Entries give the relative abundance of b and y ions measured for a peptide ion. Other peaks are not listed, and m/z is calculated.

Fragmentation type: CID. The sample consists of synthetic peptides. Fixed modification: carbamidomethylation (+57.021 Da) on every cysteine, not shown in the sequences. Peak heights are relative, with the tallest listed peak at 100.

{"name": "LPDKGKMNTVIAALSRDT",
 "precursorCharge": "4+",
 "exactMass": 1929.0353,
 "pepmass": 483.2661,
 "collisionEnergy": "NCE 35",
 "mz": [1268.703, 1197.666, 1084.582, 985.514, 945.536, 884.466, 848.482, 846.468, 770.432, 770.423, 733.384, 726.916, 710.385, 670.374, 662.347, 646.337, 639.382, 634.855, 606.324, 604.333, 599.337, 591.310, 580.817, 542.795, 535.631, 513.957, 511.287, 493.260, 478.226, 473.272, 454.266, 447.252, 423.738, 423.573, 399.894, 391.194, 367.196, 362.199, 331.677, 329.176, 326.171, 320.195, 296.158, 295.493, 256.147, 239.616, 235.092, 211.144, 196.100],
 "intensity": [1, 1, 1, 1, 1, 1, 1, 1, 1, 1, 2, 12, 1, 100, 7, 1, 1, 35, 2, 7, 25, 21, 1, 12, 1, 17, 1, 1, 10, 1, 1, 46, 24, 24, 8, 9, 5, 3, 6, 1, 1, 1, 18, 1, 1, 2, 1, 1, 1],
 "ion": ["b12+", "b11+", "b10+", "b9+", "y9+", "b8+", "b16++", "y8+", "b15++", "b7+", "y7+", "b14++", "y13++", "b13++", "y6+", "y12++", "b6+", "b12++", "y17+++", "b17+++", "b11++", "y5+", "y11++", "b10++", "y15+++", "b15+++", "b5+", "b9++", "y4+", "y9++", "b4+", "b13+++", "y8++", "b12+++", "b11+++", "y3+", "y7++", "b10+++", "y6++", "b9+++", "b3+", "b6++", "y5++", "b8+++", "b5++", "y4++", "y2+", "b2+", "y3++"]}

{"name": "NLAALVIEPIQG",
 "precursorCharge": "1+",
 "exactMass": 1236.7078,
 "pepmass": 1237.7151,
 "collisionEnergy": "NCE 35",
 "mz": [1162.683, 1123.672, 1034.625, 1010.588, 939.551, 921.540, 868.514, 824.488, 755.430, 695.445, 656.361, 582.361, 543.277, 483.293, 414.235, 370.208],
 "intensity": [64, 2, 32, 4, 3, 9, 6, 100, 10, 34, 14, 38, 20, 11, 14, 1],
 "ion": ["b11+", "y11+", "b10+", "y10+", "y9+", "b9+", "y8+", "b8+", "y7+", "b7+", "y6+", "b6+", "y5+", "b5+", "y4+", "b4+"]}

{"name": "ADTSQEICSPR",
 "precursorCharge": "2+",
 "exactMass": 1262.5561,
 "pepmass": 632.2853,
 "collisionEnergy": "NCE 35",
 "mz": [1192.526, 1089.452, 1077.499, 992.399, 976.452, 905.367, 889.420, 761.361, 745.336, 539.253, 519.234, 503.210, 488.729, 445.213, 381.184, 375.151, 359.204, 288.119, 272.172, 187.071],
 "intensity": [1, 2, 4, 19, 17, 53, 28, 59, 46, 36, 100, 17, 8, 6, 1, 5, 89, 7, 27, 1],
 "ion": ["y10+", "b10+", "y9+", "b9+", "y8+", "b8+", "y7+", "y6+", "b7+", "y9++", "y4+", "b5+", "y8++", "y7++", "y6++", "b4+", "y3+", "b3+", "y2+", "b2+"]}

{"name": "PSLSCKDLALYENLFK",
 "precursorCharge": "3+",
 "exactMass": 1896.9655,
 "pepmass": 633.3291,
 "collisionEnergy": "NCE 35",
 "mz": [1491.715, 1377.672, 1353.741, 1248.629, 1225.646, 1110.619, 1085.566, 997.535, 972.482, 926.498, 901.445, 900.964, 876.437, 857.448, 813.414, 802.903, 800.906, 788.361, 757.390, 746.361, 689.340, 677.374, 673.334, 650.351, 624.818, 613.327, 555.813, 545.239, 543.287, 521.308, 499.271, 486.745, 463.753, 451.226, 407.265, 407.211, 394.684, 385.208, 337.171, 298.176, 294.181, 261.158, 185.092],
 "intensity": [1, 1, 1, 1, 3, 4, 7, 20, 19, 48, 51, 51, 7, 50, 100, 10, 28, 10, 4, 6, 6, 2, 7, 33, 7, 1, 1, 11, 36, 13, 3, 17, 17, 18, 11, 11, 8, 7, 1, 3, 7, 1, 2],
 "ion": ["b13+", "b12+", "y11+", "b11+", "y10+", "y9+", "b10+", "y8+", "b9+", "y7+", "b8+", "y15++", "b15++", "y14++", "y6+", "b14++", "y13++", "b7+", "y12++", "b13++", "b12++", "y11++", "b6+", "y5+", "b11++", "y10++", "y9++", "b5+", "b10++", "y4+", "y8++", "b9++", "y7++", "b8++", "y3+", "y6++", "b7++", "b4+", "b6++", "b3+", "y2+", "y4++", "b2+"]}

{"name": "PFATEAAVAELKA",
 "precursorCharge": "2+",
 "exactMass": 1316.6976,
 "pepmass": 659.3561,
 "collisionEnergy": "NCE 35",
 "mz": [1228.657, 1220.652, 1100.562, 1073.584, 1002.547, 987.478, 901.499, 858.436, 787.398, 772.456, 701.419, 688.330, 630.382, 617.293, 614.832, 610.830, 546.256, 537.295, 531.314, 460.277, 451.253, 417.213, 351.213, 331.234, 316.166, 245.128, 218.150],
 "intensity": [1, 13, 58, 100, 55, 44, 36, 24, 46, 52, 34, 22, 27, 21, 17, 1, 22, 1, 46, 19, 1, 12, 1, 20, 24, 26, 12],
 "ion": ["b12+", "y12+", "b11+", "y11+", "y10+", "b10+", "y9+", "b9+", "b8+", "y8+", "y7+", "b7+", "y6+", "b6+", "b12++", "y12++", "b5+", "y11++", "y5+", "y4+", "y9++", "b4+", "y7++", "y3+", "b3+", "b2+", "y2+"]}

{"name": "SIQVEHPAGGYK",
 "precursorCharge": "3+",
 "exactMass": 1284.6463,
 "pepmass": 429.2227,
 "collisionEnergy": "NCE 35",
 "mz": [976.485, 957.479, 858.410, 791.405, 729.368, 694.352, 592.309, 570.278, 557.293, 543.272, 495.256, 479.243, 460.235, 429.709, 424.219, 396.206, 367.198, 365.188, 347.680, 329.182, 310.176, 296.658, 248.132, 201.123, 184.102, 147.113],
 "intensity": [1, 1, 1, 1, 1, 1, 5, 1, 1, 100, 1, 21, 1, 1, 1, 1, 1, 5, 1, 7, 1, 3, 3, 19, 1, 1],
 "ion": ["b10+", "y9+", "y8+", "b7+", "y7+", "b6+", "y6+", "b11++", "b5+", "y10++", "y5+", "y9++", "b9++", "y8++", "y4+", "b7++", "y3+", "y7++", "b6++", "b3+", "y2+", "y6++", "y5++", "b2+", "y3++", "y1+"]}

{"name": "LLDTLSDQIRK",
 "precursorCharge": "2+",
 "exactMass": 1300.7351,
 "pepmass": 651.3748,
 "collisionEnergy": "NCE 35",
 "mz": [1188.658, 1155.637, 1075.574, 999.536, 960.547, 886.452, 859.500, 758.393, 746.416, 659.383, 643.366, 594.833, 578.322, 556.334, 544.357, 538.291, 480.777, 443.250, 430.253, 416.298, 373.711, 342.202, 330.195, 303.214, 227.175],
 "intensity": [1, 12, 49, 6, 23, 5, 36, 21, 100, 18, 13, 16, 2, 16, 85, 88, 36, 20, 4, 13, 2, 15, 10, 12, 10],
 "ion": ["y10+", "b10+", "y9+", "b9+", "y8+", "b8+", "y7+", "b7+", "y6+", "y5+", "b6+", "y10++", "b10++", "b5+", "y4+", "y9++", "y8++", "b4+", "y7++", "y3+", "y6++", "b3+", "y5++", "y2+", "b2+"]}

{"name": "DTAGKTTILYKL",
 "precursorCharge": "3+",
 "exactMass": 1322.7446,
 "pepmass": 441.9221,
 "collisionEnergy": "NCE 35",
 "mz": [1064.562, 1036.640, 901.499, 851.524, 788.415, 750.476, 675.331, 649.428, 604.866, 596.832, 574.283, 554.342, 536.344, 532.785, 518.824, 490.313, 473.235, 451.253, 426.265, 423.260, 394.711, 375.742, 345.140, 338.169, 325.218, 288.119, 268.676, 260.197, 237.121, 217.082, 212.134, 132.102],
 "intensity": [1, 1, 1, 1, 7, 1, 8, 3, 1, 9, 1, 100, 41, 1, 16, 1, 1, 5, 1, 27, 10, 1, 1, 2, 7, 1, 17, 1, 1, 11, 1, 1],
 "ion": ["b10+", "y9+", "b9+", "y7+", "b8+", "y6+", "b7+", "y5+", "y11++", "b11++", "b6+", "y10++", "y4+", "b10++", "y9++", "y8++", "b5+", "b9++", "y7++", "y3+", "b8++", "y6++", "b4+", "b7++", "y5++", "b3+", "y4++", "y2+", "b5++", "b2+", "y3++", "y1+"]}

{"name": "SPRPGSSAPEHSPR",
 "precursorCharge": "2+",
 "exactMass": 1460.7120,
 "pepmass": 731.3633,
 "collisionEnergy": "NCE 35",
 "mz": [1277.635, 1190.555, 1121.533, 1103.523, 1024.481, 967.459, 966.464, 880.427, 837.421, 793.395, 740.369, 687.847, 669.331, 639.321, 595.781, 582.299, 552.265, 512.744, 496.263, 495.267, 438.246, 419.214, 359.204, 341.193],
 "intensity": [3, 13, 100, 16, 4, 29, 90, 3, 8, 3, 5, 18, 9, 35, 20, 3, 12, 6, 97, 3, 2, 3, 5, 28],
 "ion": ["y12+", "b12+", "y11+", "b11+", "y10+", "y9+", "b10+", "y8+", "b9+", "y7+", "b8+", "y13++", "b7+", "y12++", "b12++", "b6+", "b11++", "y10++", "y4+", "b5+", "b4+", "b9++", "y3+", "b3+"]}

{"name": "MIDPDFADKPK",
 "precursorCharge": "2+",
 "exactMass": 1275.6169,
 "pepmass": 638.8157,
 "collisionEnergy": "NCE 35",
 "mz": [1145.584, 1130.519, 1033.466, 1032.500, 917.473, 905.371, 820.420, 790.344, 719.307, 705.393, 573.295, 572.238, 558.325, 517.237, 516.753, 487.287, 459.240, 457.212, 372.261, 360.159, 353.200, 245.132, 244.166],
 "intensity": [4, 59, 37, 33, 61, 28, 6, 32, 20, 21, 37, 33, 22, 100, 84, 36, 30, 39, 20, 44, 8, 21, 33],
 "ion": ["y10+", "b10+", "b9+", "y9+", "y8+", "b8+", "y7+", "b7+", "b6+", "y6+", "y10++", "b5+", "y5+", "b9++", "y9++", "y4+", "y8++", "b4+", "y3+", "b3+", "y6++", "b2+", "y2+"]}

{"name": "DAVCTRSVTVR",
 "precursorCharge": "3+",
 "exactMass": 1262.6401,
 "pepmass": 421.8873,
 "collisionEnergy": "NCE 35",
 "mz": [790.351, 703.319, 561.336, 547.218, 545.271, 539.295, 489.761, 474.303, 446.170, 445.213, 409.746, 395.679, 375.235, 359.222, 352.163, 286.140, 281.171, 274.187, 237.655, 188.121, 187.071, 175.119],
 "intensity": [1, 1, 13, 12, 3, 91, 100, 6, 7, 9, 58, 4, 15, 11, 22, 11, 1, 2, 1, 1, 17, 4],
 "ion": ["b7+", "b6+", "y5+", "b5+", "b10++", "y9++", "y8++", "y4+", "b4+", "b8++", "y7++", "b7++", "y3+", "y6++", "b6++", "b3+", "y5++", "y2+", "y4++", "y3++", "b2+", "y1+"]}